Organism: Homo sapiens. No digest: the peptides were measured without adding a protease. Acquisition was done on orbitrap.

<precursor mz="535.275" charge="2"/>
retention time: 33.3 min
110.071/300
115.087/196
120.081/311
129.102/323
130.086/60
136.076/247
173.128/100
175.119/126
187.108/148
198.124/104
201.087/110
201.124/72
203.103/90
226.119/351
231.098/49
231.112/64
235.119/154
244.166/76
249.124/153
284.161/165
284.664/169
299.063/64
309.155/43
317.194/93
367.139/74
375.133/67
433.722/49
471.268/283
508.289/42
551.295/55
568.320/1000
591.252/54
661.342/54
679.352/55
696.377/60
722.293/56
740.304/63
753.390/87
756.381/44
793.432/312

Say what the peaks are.
immonium F (120.08), y1 (175.12), PQ-CO internal (198.12), PQ internal (226.12), a2 (249.12), y6 2+ (284.66), y3 (317.19), y5 (471.27), y6-NH3 (551.30), y6 (568.32), y7-NH3 (679.35), y7 (696.38), y8 (793.43)

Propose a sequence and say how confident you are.
1. EFPQPPGAAR, probability 99%

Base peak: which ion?
m/z 568.320 represents y6, namely the last 6 residues (PPGAAR), charge 1+.